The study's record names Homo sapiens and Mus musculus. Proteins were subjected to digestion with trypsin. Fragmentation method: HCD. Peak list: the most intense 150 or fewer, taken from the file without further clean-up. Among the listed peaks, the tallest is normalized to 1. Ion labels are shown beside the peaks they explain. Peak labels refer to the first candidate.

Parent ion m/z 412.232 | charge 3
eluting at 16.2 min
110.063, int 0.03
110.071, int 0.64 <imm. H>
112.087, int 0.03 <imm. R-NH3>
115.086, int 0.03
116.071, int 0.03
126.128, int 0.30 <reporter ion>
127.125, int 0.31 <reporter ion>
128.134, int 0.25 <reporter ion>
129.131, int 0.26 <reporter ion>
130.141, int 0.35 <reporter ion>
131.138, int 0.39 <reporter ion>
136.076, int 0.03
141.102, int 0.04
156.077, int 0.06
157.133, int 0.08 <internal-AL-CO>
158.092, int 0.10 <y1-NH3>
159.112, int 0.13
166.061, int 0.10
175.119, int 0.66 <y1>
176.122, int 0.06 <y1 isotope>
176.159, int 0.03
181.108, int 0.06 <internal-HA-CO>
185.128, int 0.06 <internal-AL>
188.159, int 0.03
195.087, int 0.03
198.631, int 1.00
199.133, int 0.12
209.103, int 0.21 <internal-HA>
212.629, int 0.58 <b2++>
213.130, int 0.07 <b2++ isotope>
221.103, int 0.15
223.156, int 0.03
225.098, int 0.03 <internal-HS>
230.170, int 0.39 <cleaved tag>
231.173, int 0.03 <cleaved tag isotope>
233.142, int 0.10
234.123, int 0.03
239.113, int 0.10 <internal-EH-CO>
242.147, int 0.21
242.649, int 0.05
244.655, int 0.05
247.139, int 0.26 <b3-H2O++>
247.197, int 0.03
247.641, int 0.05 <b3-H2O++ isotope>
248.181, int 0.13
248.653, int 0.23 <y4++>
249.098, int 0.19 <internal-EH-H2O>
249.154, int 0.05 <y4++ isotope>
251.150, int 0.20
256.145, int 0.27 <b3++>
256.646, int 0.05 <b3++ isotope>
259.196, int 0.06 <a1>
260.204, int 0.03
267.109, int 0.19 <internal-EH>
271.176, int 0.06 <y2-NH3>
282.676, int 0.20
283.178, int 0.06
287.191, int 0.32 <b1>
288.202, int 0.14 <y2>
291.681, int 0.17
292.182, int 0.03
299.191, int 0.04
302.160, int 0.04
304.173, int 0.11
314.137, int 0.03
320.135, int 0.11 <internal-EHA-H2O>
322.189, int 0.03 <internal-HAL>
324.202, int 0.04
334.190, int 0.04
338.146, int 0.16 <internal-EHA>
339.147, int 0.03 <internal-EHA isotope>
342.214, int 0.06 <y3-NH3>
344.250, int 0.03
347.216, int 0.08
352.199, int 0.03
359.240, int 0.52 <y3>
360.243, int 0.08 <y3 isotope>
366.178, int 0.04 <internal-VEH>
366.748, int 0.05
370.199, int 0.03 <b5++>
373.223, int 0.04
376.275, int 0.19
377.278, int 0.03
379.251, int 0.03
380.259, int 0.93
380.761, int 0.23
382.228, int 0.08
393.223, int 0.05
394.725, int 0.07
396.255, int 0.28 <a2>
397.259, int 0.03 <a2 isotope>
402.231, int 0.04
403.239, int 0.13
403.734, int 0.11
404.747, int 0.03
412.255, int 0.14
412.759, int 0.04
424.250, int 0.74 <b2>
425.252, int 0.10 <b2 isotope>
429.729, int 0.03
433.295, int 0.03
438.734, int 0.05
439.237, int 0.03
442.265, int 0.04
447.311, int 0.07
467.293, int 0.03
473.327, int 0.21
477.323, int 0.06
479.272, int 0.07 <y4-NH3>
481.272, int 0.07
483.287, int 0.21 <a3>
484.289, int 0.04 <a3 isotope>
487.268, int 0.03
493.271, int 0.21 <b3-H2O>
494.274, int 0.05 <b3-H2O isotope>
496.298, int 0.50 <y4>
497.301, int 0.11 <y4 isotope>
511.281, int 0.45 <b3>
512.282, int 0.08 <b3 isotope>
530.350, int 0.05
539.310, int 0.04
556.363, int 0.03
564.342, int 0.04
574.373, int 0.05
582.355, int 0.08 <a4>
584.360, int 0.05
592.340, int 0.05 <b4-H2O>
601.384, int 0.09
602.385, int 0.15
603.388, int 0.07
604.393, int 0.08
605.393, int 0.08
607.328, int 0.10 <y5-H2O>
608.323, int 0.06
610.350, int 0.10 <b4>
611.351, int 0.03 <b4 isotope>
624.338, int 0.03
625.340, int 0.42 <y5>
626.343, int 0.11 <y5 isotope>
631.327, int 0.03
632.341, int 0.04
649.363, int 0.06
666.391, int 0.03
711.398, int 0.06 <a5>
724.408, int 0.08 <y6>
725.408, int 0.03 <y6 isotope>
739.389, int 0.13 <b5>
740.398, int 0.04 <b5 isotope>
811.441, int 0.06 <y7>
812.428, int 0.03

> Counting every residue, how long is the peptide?
9 residues.

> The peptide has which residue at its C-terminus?
Arginine, i.e. R.

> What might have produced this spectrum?
[+229.1629]-GHSVEHALR
How sure: 0.99

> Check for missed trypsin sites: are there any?
No site was missed.